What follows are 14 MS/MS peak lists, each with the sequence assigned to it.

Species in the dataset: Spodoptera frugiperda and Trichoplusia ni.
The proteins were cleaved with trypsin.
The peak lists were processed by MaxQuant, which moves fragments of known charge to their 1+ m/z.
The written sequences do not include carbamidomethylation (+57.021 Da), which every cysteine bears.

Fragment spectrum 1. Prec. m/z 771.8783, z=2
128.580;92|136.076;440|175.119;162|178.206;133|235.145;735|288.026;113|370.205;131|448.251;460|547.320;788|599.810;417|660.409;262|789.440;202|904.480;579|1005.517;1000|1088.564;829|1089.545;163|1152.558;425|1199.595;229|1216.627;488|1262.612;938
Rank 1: YVQM[Oxidation]TDEIVTTAR, 99%
Share of listed intensity explained: 79%; Backbone bonds with an ion: 8 of 12; Taxon: Trichoplusia ni; Neutral mass: 1541.742 Da; Residues the ladder does not order: Y1-Q3, T10-A12
Explained peaks: y9 1005.517 | y11-18 1262.612 | y10-64 1088.564 | y5 547.320 | a2 235.145 | y8 904.480 | y4 448.251 | Y immonium 136.076 | y10 1152.558 | y6 660.409 | y7 789.440 | y1 175.119

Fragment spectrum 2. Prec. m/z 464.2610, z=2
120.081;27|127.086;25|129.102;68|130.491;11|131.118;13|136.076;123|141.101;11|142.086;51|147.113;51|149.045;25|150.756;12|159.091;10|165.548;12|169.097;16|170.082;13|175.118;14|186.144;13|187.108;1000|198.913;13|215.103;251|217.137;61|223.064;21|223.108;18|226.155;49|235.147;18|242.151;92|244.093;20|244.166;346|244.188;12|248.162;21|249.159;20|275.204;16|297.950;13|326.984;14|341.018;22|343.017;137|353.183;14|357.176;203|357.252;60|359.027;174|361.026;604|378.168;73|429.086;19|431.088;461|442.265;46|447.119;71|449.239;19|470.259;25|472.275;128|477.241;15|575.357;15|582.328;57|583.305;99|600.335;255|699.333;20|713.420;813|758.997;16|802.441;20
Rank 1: DVLQDLPK, 99%
Share of listed intensity explained: 60%; Backbone bonds with an ion: 6 of 7; Neutral mass: 926.507 Da; Residues the ladder does not order: D1-V2
Explained peaks: a2 187.108 | y6 713.420 | y2 244.166 | y5 600.335 | b2 215.103 | internal-LQD 357.176 | y4 472.275 | y5-17 583.305 | internal-LQ 242.151 | y1-18 129.102 | y3 357.252 | y5-18 582.328 | y1 147.113 | y2-18 226.155 | internal-LQDL 470.259 | internal-QD 244.093

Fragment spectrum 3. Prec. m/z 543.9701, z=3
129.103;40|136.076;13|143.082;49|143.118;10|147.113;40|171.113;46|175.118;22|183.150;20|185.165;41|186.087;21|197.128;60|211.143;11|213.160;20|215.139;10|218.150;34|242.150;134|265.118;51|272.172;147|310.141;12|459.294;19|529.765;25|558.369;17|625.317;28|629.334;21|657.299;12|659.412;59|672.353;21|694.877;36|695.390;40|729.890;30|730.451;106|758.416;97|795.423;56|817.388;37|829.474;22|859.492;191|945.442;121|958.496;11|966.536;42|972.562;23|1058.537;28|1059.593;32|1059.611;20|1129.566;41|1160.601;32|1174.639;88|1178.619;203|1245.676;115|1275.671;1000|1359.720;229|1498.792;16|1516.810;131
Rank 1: AAVLPPDHAALDQLAK, 99%
Share of listed intensity explained: 49%; Backbone bonds with an ion: 9 of 15; Taxon: Trichoplusia ni; Neutral mass: 1628.888 Da; Residues the ladder does not order: P6-D7, A9-D12, Q13-L14
Explained peaks: y12 1275.671 | y11 1178.619 | b3 242.150 | b2 143.082 | internal-AV 171.113 | y9 966.536 | internal-VL-28 185.165 | y1 147.113 | y1-18 129.103 | y13^2 694.877 | y2 218.150 | y11-18 1160.601 | y8 829.474 | y12-18^2 629.334 | internal-LP-28 183.150 | internal-VL 213.160 | y4 459.294 | internal-PPD 310.141 | internal-LP 211.143 | internal-AV-28 143.118

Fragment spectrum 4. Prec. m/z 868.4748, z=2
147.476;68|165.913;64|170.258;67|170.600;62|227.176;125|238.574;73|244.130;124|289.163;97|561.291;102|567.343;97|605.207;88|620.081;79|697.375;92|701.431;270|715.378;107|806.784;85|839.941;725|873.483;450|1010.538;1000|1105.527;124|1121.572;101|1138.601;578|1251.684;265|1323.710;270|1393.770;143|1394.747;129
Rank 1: GVSVAALQHGDVISIGGR, 90%
Share of listed intensity explained: 60%; Backbone bonds with an ion: 8 of 17; Taxon: Trichoplusia ni; Neutral mass: 1734.935 Da; Residues the ladder does not order: G1-S3, G10-D11, V12-I15, G16-R18
Explained peaks: y10 1010.538 | y11 1138.601 | y9 873.483 | y7 701.431 | y12 1251.684 | y14 1393.770 | b3 244.130 | y11-17^2 561.291 | y11-17 1121.572 | y3 289.163 | y14^2 697.375

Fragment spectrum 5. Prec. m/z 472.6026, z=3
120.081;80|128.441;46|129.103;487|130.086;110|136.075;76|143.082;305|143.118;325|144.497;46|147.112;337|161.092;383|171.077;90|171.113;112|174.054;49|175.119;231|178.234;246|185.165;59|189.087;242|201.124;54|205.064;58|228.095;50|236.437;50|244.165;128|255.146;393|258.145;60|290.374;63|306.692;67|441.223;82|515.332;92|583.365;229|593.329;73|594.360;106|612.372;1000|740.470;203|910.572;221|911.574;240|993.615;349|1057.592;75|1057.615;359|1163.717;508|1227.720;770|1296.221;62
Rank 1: STGIM[Oxidation]GLKPPTGLK, 90%
Share of listed intensity explained: 71%; Backbone bonds with an ion: 6 of 13; Taxon: Trichoplusia ni; Neutral mass: 1414.786 Da; Residues the ladder does not order: S1-T2, G3-I4, G6-L7, P9-L13
Explained peaks: y6 612.372 | y12 1227.720 | y12-64 1163.717 | y1-18 129.103 | a2 161.092 | y10 1057.615 | y10-64 993.615 | y1 147.112 | internal-GI-28 143.118 | b2 189.087 | y9+i 911.574 | y9 910.572 | y7 740.470 | internal-GI 171.113 | y1-17 130.086 | y6-18 594.360 | b2-18 171.077 | y6^2 306.692 | internal-M[Oxidation]G 205.064 | y4-17^2 201.124 | b3-18 228.095

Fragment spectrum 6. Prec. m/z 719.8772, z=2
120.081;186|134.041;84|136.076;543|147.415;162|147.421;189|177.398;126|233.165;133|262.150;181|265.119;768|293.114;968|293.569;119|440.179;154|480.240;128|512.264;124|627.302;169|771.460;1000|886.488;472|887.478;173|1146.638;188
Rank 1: YEFIDPETALIK, 90%
Share of listed intensity explained: 73%; Backbone bonds with an ion: 4 of 11; Taxon: Trichoplusia ni; Neutral mass: 1437.740 Da; Residues the ladder does not order: Y1-E2, P6-K12
Explained peaks: y7 771.460 | b2 293.114 | a2 265.119 | Y immonium 136.076 | y8 886.488 | y10 1146.638 | F immonium 120.081 | b3 440.179

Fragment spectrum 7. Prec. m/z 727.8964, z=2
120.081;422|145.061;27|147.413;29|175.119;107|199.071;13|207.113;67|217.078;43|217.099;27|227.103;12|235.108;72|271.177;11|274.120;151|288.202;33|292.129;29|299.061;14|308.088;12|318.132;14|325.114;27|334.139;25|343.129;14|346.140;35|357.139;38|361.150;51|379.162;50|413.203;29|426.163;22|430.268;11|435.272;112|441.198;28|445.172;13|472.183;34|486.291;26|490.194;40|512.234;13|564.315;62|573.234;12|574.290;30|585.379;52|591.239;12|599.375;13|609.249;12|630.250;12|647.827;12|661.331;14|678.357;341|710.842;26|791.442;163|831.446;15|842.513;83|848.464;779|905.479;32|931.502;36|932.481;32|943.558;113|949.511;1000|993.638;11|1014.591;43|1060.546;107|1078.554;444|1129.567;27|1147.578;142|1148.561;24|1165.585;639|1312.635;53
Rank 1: [Gln->pyro-Glu]-QESLATGSLPITVR, 90%
Share of listed intensity explained: 8%; Backbone bonds with an ion: 5 of 13; Neutral mass: 1453.778 Da; Residues the ladder does not order: Q1-L4, G7-L9, P10-V13
Explained peaks: y9 943.558 | y1 175.119 | y8 842.513 | y5 585.379 | y10 1014.591 | a4 413.203 | b4 441.198 | b5 512.234

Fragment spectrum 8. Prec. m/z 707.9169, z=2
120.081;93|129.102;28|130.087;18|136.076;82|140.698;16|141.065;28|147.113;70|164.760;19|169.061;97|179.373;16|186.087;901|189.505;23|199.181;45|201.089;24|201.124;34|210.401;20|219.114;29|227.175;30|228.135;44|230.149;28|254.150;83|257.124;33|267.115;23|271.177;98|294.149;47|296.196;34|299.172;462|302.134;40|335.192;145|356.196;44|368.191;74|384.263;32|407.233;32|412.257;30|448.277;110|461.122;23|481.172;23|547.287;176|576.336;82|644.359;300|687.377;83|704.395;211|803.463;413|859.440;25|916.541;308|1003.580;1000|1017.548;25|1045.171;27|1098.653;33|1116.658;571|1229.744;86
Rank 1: ANILSLVQQLSTK, 99%
Share of listed intensity explained: 78%; Backbone bonds with an ion: 10 of 12; Taxon: Trichoplusia ni; Neutral mass: 1413.819 Da; Residues the ladder does not order: A1-N2, S11-T12
Explained peaks: y9 1003.580 | b2 186.087 | y10 1116.658 | b3 299.172 | y7 803.463 | y8 916.541 | y6 704.395 | y3 335.192 | y4 448.277 | a3 271.177 | b2-17 169.061 | y11 1229.744 | y5 576.336 | y1 147.113 | internal-IL-28 199.181 | internal-VQQ 356.196 | internal-NI 228.135 | internal-LS 201.124 | internal-QQ 257.124 | y10-18 1098.653 | a4 384.263 | internal-IL 227.175 | b4 412.257 | y2-18 230.149 | y1-18 129.102 | y1-17 130.087

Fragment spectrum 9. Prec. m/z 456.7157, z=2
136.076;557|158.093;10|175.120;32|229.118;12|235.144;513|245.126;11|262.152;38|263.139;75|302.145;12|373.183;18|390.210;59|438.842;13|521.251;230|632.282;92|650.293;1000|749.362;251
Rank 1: YVEMQSR, 99%
Share of listed intensity explained: 99%; Backbone bonds with an ion: 6 of 6; Neutral mass: 911.417 Da; Residues the ladder does not order: none
Explained peaks: y5 650.293 | Y immonium 136.076 | a2 235.144 | y6 749.362 | y4 521.251 | y5-18 632.282 | b2 263.139 | y3 390.210 | y2 262.152 | y1 175.120 | y3-17 373.183 | internal-VE 229.118 | b2-18 245.126 | y1-17 158.093

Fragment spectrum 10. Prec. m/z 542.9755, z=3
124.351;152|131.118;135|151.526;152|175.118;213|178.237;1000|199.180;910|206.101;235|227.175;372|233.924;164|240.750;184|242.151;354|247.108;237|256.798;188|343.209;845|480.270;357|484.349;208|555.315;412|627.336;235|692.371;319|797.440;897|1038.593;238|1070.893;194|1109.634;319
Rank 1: ILQYALQGLFHPAR, 99%
Share of listed intensity explained: 66%; Backbone bonds with an ion: 8 of 13; Neutral mass: 1625.905 Da; Residues the ladder does not order: Q3-Y4, L6-Q7, G8-L9, P12-A13
Explained peaks: a2 199.180 | y7 797.440 | y3 343.209 | y10^2 555.315 | b2 227.175 | y4 480.270 | internal-LQ 242.151 | y12-17^2 692.371 | y10 1109.634 | y9 1038.593 | y5 627.336 | y1 175.118

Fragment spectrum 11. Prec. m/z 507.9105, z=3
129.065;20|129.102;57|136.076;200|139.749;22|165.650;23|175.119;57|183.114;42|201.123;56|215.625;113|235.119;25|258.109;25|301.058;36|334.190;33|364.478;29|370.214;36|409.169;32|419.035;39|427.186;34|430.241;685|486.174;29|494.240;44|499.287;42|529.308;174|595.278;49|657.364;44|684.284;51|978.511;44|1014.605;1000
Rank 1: EVDTQEYQVPTGR, 90%
Share of listed intensity explained: 47%; Backbone bonds with an ion: 4 of 12; Taxon: Trichoplusia ni; Neutral mass: 1520.710 Da; Residues the ladder does not order: E1-Y7, P10-G12
Explained peaks: y4 430.241 | Y immonium 136.076 | y5 529.308 | y4^2 215.625 | y1 175.119 | a2 201.123 | b6-18 684.284 | y6 657.364 | b4-18 427.186 | internal-QE 258.109

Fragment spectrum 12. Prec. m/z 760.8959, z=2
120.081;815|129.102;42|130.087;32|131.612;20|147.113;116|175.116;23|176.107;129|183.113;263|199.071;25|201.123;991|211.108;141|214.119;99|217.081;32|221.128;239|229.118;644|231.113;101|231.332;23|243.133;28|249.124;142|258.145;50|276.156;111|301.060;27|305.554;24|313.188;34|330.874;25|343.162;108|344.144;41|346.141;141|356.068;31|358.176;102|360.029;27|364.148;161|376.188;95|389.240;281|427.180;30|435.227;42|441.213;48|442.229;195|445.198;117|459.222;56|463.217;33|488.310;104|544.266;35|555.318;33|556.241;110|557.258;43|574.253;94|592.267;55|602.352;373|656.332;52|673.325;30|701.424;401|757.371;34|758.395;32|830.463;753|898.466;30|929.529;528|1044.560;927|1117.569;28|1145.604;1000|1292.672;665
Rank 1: EVFTDVEVNVLEK, 99%
Share of listed intensity explained: 86%; Backbone bonds with an ion: 11 of 12; Neutral mass: 1519.777 Da; Residues the ladder does not order: E1-V2
Explained peaks: y10 1145.604 | a2 201.123 | y9 1044.560 | F immonium 120.081 | y7 830.463 | y11 1292.672 | b2 229.118 | y8 929.529 | y6 701.424 | y5 602.352 | y3 389.240 | internal-FT-28 221.128 | internal-VEVN 442.229 | internal-FT 249.124 | b2-18 211.108 | y1 147.113 | y2 276.156 | internal-EVN 343.162 | y4 488.310 | b3-18 358.176 | internal-FT-18 231.113 | internal-VN 214.119 | b3 376.188 | b5-18 574.253 | b4-18 459.222 | b5 592.267 | y2-18 258.145 | y1-18 129.102 | internal-DVE 344.144 | internal-VNV 313.188 | internal-VFTD 463.217 | internal-TD 217.081 | y1-17 130.087 | b6-18 673.325 | internal-LE 243.133 | internal-TD-18 199.071

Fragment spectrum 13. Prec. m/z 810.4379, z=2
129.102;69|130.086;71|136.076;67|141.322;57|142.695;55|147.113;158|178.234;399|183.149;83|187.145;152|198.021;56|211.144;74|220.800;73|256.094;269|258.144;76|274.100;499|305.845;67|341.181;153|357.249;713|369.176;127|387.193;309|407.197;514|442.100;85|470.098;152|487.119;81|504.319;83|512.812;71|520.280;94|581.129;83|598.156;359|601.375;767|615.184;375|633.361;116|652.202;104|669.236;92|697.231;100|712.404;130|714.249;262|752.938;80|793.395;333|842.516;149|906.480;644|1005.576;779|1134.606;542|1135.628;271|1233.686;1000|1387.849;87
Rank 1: GDTIVEYLQPFPLK, 99%
Share of listed intensity explained: 54%; Backbone bonds with an ion: 9 of 13; Taxon: Trichoplusia ni; Neutral mass: 1618.861 Da; Residues the ladder does not order: G1-T3, L8-Q9, P12-L13
Explained peaks: y10 1233.686 | y8 1005.576 | y5 601.375 | y3 357.249 | y9 1134.606 | b3 274.100 | b4 387.193 | b3-18 256.094 | y1 147.113 | y7 842.516 | y6-17 712.404 | b4-18 369.176 | internal-PL-28 183.149 | y4 504.319 | internal-PL 211.144 | y1-17 130.086 | y1-18 129.102 | Y immonium 136.076

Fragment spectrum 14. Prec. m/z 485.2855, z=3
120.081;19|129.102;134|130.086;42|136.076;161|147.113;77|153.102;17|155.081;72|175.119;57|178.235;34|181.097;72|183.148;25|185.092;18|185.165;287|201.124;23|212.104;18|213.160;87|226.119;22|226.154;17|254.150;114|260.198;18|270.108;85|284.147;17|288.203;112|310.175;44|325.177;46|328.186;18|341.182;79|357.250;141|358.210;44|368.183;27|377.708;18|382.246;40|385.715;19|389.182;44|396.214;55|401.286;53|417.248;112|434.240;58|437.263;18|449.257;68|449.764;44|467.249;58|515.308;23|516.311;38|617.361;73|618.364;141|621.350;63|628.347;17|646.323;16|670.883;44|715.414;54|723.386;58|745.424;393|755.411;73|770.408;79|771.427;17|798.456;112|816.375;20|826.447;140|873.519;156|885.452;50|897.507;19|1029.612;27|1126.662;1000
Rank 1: LVDPGVKPYQPIK, 99%
Share of listed intensity explained: 61%; Backbone bonds with an ion: 9 of 12; Neutral mass: 1452.835 Da; Residues the ladder does not order: G5-V6, P8-Q10
Explained peaks: y10 1126.662 | y6 745.424 | a2 185.165 | Y immonium 136.076 | y7 873.519 | y3 357.250 | y1-18 129.102 | internal-PGV 254.150 | b2 213.160 | internal-DPG 270.108 | y1 147.113 | internal-PG 155.081 | y11^2 621.350 | y12^2 670.883 | b3-18 310.175 | internal-PYQ 389.182 | y1-17 130.086 | internal-PGVK 382.246 | y9 1029.612 | y9^2 515.308 | internal-QP 226.119 | y7^2 437.263 | y2 260.198 | b3 328.186 | internal-KP 226.154